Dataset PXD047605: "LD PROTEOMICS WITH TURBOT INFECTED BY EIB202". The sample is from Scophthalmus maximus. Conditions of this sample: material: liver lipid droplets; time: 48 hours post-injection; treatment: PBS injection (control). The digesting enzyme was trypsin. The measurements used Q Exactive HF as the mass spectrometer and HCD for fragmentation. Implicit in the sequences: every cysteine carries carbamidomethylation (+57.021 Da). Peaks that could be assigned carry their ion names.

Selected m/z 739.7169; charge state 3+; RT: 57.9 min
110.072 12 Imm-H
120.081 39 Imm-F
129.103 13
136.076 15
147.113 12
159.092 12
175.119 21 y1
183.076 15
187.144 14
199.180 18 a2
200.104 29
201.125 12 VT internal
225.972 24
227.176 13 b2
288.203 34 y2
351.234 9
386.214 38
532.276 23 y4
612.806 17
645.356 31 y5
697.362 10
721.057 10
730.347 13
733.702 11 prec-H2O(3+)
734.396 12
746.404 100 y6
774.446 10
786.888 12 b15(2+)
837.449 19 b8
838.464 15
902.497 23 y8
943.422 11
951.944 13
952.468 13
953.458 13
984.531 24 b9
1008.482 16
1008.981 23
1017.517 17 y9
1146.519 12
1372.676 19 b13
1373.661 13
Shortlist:
1) ILVM[Oxidation]HGGLFSEDGVTLEDLR	good, 90%
Modified residues: oxidation on M4
Molecular formula: C97H157N25O32S
Mass error: +6.4 ppm
Backbone bonds with an ion: 11 of 19
Observed mass: 2216.129 Da
Order not fixed by the main ion series: V3-L8, S10-E11, E17-D18